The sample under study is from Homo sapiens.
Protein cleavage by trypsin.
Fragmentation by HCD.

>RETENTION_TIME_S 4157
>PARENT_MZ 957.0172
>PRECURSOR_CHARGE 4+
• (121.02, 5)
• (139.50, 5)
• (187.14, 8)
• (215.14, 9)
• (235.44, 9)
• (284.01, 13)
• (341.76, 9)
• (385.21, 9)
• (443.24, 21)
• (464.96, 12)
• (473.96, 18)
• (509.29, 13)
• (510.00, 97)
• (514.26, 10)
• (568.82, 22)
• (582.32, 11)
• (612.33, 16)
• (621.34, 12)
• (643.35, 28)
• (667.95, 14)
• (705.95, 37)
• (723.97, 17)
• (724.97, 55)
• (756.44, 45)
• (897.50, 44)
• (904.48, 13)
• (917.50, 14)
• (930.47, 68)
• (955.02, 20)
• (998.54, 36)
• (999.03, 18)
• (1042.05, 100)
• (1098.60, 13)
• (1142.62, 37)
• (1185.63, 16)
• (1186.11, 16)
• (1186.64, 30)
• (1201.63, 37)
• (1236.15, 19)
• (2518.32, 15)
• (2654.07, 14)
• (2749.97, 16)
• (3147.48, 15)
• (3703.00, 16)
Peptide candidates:
#1 YRIPADVDPLTITSSLSSDGVLTVNGPRKQVSGPER: 0.90
PTMs: none | Elemental formula: C165H274N48O56 | Monoisotopic mass: 3824.0068 Da | Error: +8.6 ppm | Bond coverage: 11 of 35 | Source protein: Alpha-crystallin B chain (CRYAB, P02511) | Residues: 122-157 | Protein's organism: Homo sapiens
Marked peaks:
897.50,y17++
955.02,y18++
998.54,y19++
1042.05,y20++
1098.60,y21++
1185.63,y23++
1236.15,y24++
930.47,b8+
514.26,b9++
621.34,b11++
1201.63,b23++
568.82,y10-NH3++
612.33,b11-H2O++